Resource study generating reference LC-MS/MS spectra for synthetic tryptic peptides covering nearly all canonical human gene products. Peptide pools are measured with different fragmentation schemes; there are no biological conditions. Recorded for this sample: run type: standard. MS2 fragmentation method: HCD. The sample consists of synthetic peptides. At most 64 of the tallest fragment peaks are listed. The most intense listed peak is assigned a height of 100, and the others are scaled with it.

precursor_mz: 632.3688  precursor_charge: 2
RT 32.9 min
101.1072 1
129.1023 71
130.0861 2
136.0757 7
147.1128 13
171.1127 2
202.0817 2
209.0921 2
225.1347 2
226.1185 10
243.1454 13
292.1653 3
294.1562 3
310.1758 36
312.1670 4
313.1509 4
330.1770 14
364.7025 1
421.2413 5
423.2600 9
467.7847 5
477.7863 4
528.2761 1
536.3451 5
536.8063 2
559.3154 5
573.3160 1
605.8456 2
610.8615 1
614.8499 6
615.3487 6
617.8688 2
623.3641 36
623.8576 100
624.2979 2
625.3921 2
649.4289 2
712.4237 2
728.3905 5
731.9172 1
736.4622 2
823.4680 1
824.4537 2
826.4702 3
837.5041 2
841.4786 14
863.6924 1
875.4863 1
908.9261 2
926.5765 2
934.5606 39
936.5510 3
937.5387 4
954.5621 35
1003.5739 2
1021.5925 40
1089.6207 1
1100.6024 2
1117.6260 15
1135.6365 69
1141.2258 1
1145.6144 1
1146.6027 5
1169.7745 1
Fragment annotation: y_1 +K at 147.1128; y_2 +Y at 310.1758; y_3 +I at 423.2600; y_4 +L at 536.3451; y_5 +L at 649.4289; y_6 +S at 736.4622; y_7 +T at 837.5041; y_8 +P at 934.5606; y_8++ at 467.7847; y_9 +S at 1021.5925; y_10 +N at 1135.6365; b_2 +KN at 243.1454; b_3 +S at 330.1770; b_5 +PT at 528.2761; b_7 +SL at 728.3905; b_7++ at 364.7025; b_8 +L at 841.4786; b_8++ at 421.2413; b_9 +I at 954.5621; b_9++ at 477.7863; b_10 +Y at 1117.6260; b_10++ at 559.3154; y_1-H2O at 129.1023; y_1-NH3 at 130.0861; y_2-H2O at 292.1653; y_9-H2O at 1003.5739; b_2-H2O at 225.1347; b_2-NH3 at 226.1185; b_3-H2O at 312.1670; b_3-NH3 at 313.1509; b_8-H2O at 823.4680; b_8-NH3 at 824.4537; b_9-H2O at 936.5510; b_9-NH3 at 937.5387; b_10-NH3 at 1100.6024; a_1 at 101.1072; precursor-H2O++ at 623.3641; precursor-NH3++ at 623.8576; int(NS) at 202.0817; int(PTSLLI) at 625.3921; immonium Y at 136.0757
Candidates:
  KNSPTSLLIYK, probability 0.99
Mods: none | Formula: C58H98N14O17 | Explained intensity: 92% | Backbone bonds with an ion: 10 of 10 | Residues the ladder does not order: none